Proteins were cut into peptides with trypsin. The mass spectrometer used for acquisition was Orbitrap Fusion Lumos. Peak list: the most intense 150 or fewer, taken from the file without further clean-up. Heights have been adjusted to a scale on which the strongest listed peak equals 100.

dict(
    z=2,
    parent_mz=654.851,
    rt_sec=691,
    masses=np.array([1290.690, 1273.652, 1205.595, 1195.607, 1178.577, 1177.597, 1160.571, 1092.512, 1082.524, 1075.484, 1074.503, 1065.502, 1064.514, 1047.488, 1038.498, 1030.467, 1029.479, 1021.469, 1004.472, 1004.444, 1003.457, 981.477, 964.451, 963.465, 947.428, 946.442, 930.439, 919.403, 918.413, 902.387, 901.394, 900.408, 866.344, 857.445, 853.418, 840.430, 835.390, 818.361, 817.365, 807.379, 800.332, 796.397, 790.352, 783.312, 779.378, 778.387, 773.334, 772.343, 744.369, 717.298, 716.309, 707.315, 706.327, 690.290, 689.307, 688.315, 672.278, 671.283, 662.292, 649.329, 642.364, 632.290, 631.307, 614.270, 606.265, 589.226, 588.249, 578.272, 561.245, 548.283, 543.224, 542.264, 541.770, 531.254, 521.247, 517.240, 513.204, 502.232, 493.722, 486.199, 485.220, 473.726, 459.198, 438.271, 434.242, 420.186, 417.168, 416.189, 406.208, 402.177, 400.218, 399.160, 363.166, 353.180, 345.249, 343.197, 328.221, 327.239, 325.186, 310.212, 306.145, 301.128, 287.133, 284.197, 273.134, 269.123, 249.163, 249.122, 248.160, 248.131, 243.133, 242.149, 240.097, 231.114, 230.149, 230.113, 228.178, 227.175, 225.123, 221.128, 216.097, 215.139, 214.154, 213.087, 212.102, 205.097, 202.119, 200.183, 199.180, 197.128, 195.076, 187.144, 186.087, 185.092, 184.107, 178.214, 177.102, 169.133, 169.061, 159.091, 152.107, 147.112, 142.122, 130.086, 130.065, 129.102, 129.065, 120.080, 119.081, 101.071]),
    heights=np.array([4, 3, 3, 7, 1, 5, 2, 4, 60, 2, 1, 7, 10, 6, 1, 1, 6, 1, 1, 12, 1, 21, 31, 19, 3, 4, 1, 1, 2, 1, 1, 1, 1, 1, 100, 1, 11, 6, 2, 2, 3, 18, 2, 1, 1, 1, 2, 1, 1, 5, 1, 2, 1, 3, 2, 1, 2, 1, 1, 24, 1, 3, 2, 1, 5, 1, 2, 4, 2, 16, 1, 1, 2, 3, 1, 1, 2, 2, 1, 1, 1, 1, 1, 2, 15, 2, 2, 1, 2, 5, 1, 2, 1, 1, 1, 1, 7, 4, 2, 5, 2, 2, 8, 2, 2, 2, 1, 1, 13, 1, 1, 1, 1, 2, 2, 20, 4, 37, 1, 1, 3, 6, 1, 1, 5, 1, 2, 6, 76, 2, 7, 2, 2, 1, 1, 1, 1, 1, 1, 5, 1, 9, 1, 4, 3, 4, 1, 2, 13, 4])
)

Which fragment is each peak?
Q immonium (101.071); F immonium (120.080); y1-H2O+ (129.102); y1-NH3+ (130.086); y1+ (147.112); W immonium (159.091); internal-GF-CO (177.102); internal-QG (186.087); internal-LT-CO (187.144); internal-LT-H2O (197.128); a2+ (199.180); a2+ iso1 (200.183); internal-TQ-CO (202.119); internal-GF (205.097); internal-TQ-H2O (212.102); internal-LT (215.139); internal-TN (216.097); internal-FT-CO (221.128); b2+ (227.175); b2+ iso1 (228.178); internal-TQ (230.113); y2-H2O+ (230.149); internal-FT-H2O (231.114); y2+ (248.160); internal-FT (249.122); y2+ iso1 (249.163); internal-TQG-H2O (269.123); internal-NW-CO (273.134); internal-TQG (287.133); internal-NW (301.128); internal-GFT (306.145); b3-H2O+ (310.212); internal-LTQ-H2O (325.186); b3+ (328.221); internal-LTQ (343.197); internal-FTN (363.166); internal-LTQG (400.218); internal-TNW (402.177); internal-GFTN (420.186); y3+ (434.242); b4-H2O+ (438.271); y4-NH3+ (531.254); y9++ (541.770); y4+ (548.283); b6-H2O+ (642.364); y5+ (649.329); y6-H2O+ (778.387); y6-NH3+ (779.378); y6+ (796.397); y7+ (853.418); b8-H2O+ (857.445); y8-H2O+ (963.465); y8-NH3+ (964.451); y8+ (981.477); y9-H2O+ (1064.514); y9-NH3+ (1065.502); y9+ (1082.524); y10-H2O+ (1177.597); y10-NH3+ (1178.577); y10+ (1195.607)

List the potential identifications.
LLTQGFTNWTK, probability 0.99

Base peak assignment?
The annotation at m/z 853.418 is y7+, which stands for the last 7 residues (GFTNWTK), charge 1+.

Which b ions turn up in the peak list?
b2 and b3.

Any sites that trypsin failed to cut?
No site was missed.

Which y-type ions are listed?
y1, y2, y3, y4, y5, y6, y7, y8, y9 and y10.